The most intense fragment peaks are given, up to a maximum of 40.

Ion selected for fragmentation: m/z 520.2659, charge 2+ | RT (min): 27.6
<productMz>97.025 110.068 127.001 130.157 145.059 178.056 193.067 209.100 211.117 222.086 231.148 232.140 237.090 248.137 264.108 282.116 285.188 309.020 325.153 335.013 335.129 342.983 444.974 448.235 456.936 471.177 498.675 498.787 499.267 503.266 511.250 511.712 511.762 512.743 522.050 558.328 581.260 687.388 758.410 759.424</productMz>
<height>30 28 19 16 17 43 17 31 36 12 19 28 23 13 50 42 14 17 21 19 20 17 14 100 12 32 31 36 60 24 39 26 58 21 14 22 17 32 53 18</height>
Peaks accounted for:
  110.068 H immonium
  145.059 b1
  232.140 y2
  264.108 b2-H2O
  282.116 b2
  325.153 a3
  448.235 y8^2
  511.250 precursor-H2O^2
  558.328 y5
  581.260 b5
  758.410 y7
Best match: [Carbamyl]-THAEVNLGR [0.85]
Molecular formula: C42H70N16O15
Monoisotopic mass: 1038.5207 Da
Explained intensity: 36%
Bonds covered: 5 of 8
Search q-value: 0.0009
From protein: Large ribosomal subunit protein eL18 (rpl18A, I3R8A5)
Species: Haloferax mediterranei
Measured neutral mass: 1038.517 Da

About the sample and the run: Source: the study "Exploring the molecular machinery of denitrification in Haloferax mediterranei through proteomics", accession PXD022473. Sample species: Haloferax mediterranei ATCC 33500. Sample details: strain: R-4 (ATCC 33500); material: membrane fraction (detergent micelles); genotype: wild type; treatment: anaerobic with 50 mM nitrate (denitrifying); time: 6 days anaerobic incubation; medium: 20% salt water with 0.5% yeast extract; extract: Triton X-100 solubilised membrane proteins; method: reversed-phase peptide LC, positive ESI QTOF, Auto MS/MS. The sample was digested using trypsin. Note that fragmentation was by CID.